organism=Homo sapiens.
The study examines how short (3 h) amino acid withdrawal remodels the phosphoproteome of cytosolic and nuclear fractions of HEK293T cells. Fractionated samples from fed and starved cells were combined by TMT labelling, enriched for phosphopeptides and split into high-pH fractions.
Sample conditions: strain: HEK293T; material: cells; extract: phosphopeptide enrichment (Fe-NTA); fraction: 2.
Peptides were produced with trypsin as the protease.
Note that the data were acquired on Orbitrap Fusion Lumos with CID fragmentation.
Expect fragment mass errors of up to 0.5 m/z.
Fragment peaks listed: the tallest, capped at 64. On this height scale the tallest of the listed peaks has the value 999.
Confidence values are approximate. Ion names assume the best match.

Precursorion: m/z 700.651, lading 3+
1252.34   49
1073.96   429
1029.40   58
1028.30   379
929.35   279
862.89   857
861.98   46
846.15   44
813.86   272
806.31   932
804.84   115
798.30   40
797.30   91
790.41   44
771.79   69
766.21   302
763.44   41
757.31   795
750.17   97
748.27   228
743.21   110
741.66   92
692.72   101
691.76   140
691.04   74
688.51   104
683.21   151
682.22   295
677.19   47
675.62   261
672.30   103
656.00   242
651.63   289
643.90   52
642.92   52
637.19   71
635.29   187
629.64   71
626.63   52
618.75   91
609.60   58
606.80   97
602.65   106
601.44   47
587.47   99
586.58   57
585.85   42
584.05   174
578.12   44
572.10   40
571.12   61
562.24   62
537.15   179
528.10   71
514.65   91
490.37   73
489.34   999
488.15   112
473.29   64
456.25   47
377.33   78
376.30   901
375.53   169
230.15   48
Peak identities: y2 at 489.34; b11++ at 806.31; y1 at 376.30; b12++ at 862.89; b11-H3PO4++ at 757.31; b6 at 1028.30; b4 at 766.21; b5 at 929.35; y11++ or b12-H3PO4++ at 813.86; y4 at 675.62; b8++ at 656.00; b4-H2O at 748.27; y7++ or y8-H3PO4++ at 537.15; y11-H2O++ at 804.84; b8-H3PO4++ at 606.80; b10++ at 741.66; b6++ at 514.65; y9-H3PO4++ at 618.75; b11-H2O++ at 797.30; y1 M+1 at 377.33; y2 M+1 at 490.37; b3 at 637.19; b6 M+1 at 1029.40; y8++ at 586.58; b2-H2O at 456.25; y5 at 790.41
ID: (tmt)-DEYEYVS(ph)DDGELK(tmt), probability 99%
PTMs: a TMT 6/10/11-plex tag on the N-terminus, phosphorylation on S7 and a TMT 6/10/11-plex tag on K13
Chemical formula: C83[13C]8H137N16[15N]2O36P
Theoretical neutral mass: 2098.9390 Da
Share of listed intensity explained: 67%
Bond coverage: 9 of 12
From protein: Lysine-specific demethylase PHF2 (PHF2, O75151)
Location: 675-687
Taxon: Homo sapiens
Stretches of unproven order: D1-Y3, S7-D8